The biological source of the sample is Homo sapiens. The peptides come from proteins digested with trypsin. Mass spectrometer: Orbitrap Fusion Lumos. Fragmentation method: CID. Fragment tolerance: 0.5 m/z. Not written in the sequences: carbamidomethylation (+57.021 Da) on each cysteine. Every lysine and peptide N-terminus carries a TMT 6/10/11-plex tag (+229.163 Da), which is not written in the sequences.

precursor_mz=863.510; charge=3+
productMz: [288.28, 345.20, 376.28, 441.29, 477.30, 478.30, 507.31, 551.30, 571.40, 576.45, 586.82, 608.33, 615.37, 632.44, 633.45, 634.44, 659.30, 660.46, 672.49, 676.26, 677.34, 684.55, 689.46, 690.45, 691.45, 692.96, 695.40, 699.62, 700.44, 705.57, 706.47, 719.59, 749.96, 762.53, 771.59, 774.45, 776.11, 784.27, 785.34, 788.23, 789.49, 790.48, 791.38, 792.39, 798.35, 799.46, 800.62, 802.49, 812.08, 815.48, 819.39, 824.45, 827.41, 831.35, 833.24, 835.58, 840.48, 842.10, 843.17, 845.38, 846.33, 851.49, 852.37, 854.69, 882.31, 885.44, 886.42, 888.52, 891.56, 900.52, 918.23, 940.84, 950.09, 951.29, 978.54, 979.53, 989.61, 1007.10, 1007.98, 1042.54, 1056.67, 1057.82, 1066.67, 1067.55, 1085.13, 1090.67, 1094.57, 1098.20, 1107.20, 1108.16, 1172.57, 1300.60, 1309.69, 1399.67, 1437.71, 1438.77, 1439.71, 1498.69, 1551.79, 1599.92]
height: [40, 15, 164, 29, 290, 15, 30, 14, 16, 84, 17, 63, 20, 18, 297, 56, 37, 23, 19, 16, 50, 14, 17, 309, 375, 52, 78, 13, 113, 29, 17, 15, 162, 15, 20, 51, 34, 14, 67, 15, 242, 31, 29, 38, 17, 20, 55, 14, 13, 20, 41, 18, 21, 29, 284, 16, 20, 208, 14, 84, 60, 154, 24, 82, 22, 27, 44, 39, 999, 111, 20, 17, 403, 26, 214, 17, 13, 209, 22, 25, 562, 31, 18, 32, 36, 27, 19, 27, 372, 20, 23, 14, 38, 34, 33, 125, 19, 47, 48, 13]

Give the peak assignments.
| m/z | ion |
|---|---|
| 376.28 | y1 +K |
| 477.30 | y2 +T |
| 576.45 | y3 +V |
| 633.45 | y4 +G |
| 690.45 | y5 +G |
| 789.49 | y6 +V |
| 888.52 | y7 +V |
| 1090.67 | y9 +TT |
| 774.45 | b6 |
| 845.38 | b7 +A |
| 1172.57 | b10 +QQA |
| 1399.67 | b12 +QV |
| 749.96 | b13 2+ +V |
| 1599.92 | b14 +T |
| 900.52 | b16 2+ +TV |
| 950.09 | b17 2+ +V |
| 978.54 | b18 2+ +G |
| 1007.10 | b19 2+ +G |
| 1056.67 | b20 2+ +V |
| 1107.20 | b21 2+ +T |
| 615.37 | y4-H2O |
| 771.59 | y6-H2O |
| 827.41 | b7-H2O |
| 691.45 | b12-H2O 2+ |
| 842.10 | b15-H2O 2+ |
| 891.56 | b16-H2O 2+ |
| 1098.20 | b21-H2O 2+ |
| 478.30 | y2 iso1 |
| 634.44 | y4 iso1 |
| 790.48 | y6 iso1 |

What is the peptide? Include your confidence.
SGTVTVAQQAQVVTTVVGGVTK
P(correct): 99%

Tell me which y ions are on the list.
y1, y2, y3, y4, y5, y6, y7 and y9.